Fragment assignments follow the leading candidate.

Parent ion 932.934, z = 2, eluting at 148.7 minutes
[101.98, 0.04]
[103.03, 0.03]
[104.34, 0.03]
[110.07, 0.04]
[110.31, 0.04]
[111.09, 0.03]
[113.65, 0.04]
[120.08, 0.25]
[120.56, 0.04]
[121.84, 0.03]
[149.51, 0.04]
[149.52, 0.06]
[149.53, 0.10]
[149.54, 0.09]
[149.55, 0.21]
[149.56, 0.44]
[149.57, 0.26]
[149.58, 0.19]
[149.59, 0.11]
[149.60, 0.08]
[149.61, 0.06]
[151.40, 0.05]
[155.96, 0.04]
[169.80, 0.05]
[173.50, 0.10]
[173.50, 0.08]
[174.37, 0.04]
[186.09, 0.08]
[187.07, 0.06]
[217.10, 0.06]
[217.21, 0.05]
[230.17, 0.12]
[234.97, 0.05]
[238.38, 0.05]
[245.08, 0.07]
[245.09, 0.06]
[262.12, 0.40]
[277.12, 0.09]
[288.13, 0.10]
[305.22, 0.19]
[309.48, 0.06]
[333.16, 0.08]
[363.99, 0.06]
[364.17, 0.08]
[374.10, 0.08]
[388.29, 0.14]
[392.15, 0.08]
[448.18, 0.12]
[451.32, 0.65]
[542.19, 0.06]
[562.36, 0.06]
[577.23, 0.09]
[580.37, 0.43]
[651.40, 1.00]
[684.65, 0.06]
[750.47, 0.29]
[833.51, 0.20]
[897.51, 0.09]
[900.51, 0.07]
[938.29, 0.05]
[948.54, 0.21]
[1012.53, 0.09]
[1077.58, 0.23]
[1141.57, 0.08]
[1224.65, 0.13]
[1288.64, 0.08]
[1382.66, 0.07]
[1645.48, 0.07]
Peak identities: 120.08 imm(F), 186.09 int NA, 187.07 int AD, 245.08 int DE, 245.09 b2-NH3, 262.12 b2, 277.12 int EF, 305.22 whole tag, 333.16 b3, 392.15 int DEF, 448.18 b4, 451.32 y1, 562.36 y2-H2O, 577.23 b5, 580.37 y2, 651.40 y3, 750.47 y4, 833.51 y5-CH4SO, 897.51 y5, 948.54 y6-CH4SO, 1012.53 y6, 1077.58 y7-CH4SO, 1141.57 y7, 1224.65 y8-CH4SO, 1288.64 y8
Call: FNADEFEDM[Oxidation]VAEK[TMTpro]
Confidence in the match: 99%
Elemental formula: C75[13C]7H122N16[15N]2O29S | Calculated monoisotopic mass: 1863.8521 Da | Backbone bonds with an ion: 11 of 12 | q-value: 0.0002 | Stretches of unproven order: F1-N2

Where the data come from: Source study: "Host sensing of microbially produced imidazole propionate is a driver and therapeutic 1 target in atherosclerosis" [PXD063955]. Source organism: Mus musculus. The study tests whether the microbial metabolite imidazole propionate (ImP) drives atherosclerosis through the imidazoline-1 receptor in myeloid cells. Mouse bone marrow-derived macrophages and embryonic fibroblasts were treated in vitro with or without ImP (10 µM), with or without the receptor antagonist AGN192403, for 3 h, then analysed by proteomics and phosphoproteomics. Digestion: trypsin. For these measurements the instrument was Orbitrap Fusion and fragmentation was done by HCD.